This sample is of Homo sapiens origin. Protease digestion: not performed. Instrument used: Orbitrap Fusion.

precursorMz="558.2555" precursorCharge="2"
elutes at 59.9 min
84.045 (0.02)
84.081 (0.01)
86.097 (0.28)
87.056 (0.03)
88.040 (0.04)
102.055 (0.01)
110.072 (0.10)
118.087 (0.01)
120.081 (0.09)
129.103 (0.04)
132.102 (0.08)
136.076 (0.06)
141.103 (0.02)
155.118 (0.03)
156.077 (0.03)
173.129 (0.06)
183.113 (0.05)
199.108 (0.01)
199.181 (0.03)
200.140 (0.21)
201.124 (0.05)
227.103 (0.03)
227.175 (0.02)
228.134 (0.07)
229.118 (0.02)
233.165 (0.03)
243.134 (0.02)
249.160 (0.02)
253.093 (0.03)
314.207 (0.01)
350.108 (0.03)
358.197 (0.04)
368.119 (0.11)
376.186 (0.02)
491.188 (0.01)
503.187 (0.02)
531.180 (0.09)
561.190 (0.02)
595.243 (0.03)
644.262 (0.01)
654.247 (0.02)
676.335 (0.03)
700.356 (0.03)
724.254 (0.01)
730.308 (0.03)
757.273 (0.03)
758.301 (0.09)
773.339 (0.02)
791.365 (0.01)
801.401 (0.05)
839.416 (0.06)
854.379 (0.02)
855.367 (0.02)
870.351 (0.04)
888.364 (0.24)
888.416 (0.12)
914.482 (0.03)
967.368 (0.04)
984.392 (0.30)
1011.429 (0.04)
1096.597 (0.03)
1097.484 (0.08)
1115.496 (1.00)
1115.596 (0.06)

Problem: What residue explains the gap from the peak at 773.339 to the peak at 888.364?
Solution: The two peaks differ by 115.025; this matches aspartate (D), residue mass 115.027.

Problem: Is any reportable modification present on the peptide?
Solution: No, nothing to report.

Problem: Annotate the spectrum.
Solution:
y1 132.102
y3 358.197
y6 773.339
y7 888.364
b2 228.134
b5 595.243
b6 758.301
b7 855.367
b8 984.392
y2-H2O 243.134
y7-H2O 870.351
b8-NH3 967.368
a1 87.056
a2 200.140
a6 730.308
p 1115.496
internal DDH 368.119
internal DDHY 531.180
immonium E-H2O 84.045
immonium L/I 86.097
immonium D 88.040
immonium E 102.055
immonium H 110.072
immonium Y 136.076

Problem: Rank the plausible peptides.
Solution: NLDDHYPEL
Estimated probability: 99%

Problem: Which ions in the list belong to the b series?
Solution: b2, b5, b6, b7 and b8.

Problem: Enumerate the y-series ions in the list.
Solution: y1, y3, y6 and y7.

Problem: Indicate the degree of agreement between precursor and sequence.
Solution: By calculation the m/z is 558.2538, which means an error of +3.0 ppm.

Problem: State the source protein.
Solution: Uncharacterized protein C22orf15 (C22orf15, Q8WYQ4), residues 99 to 107.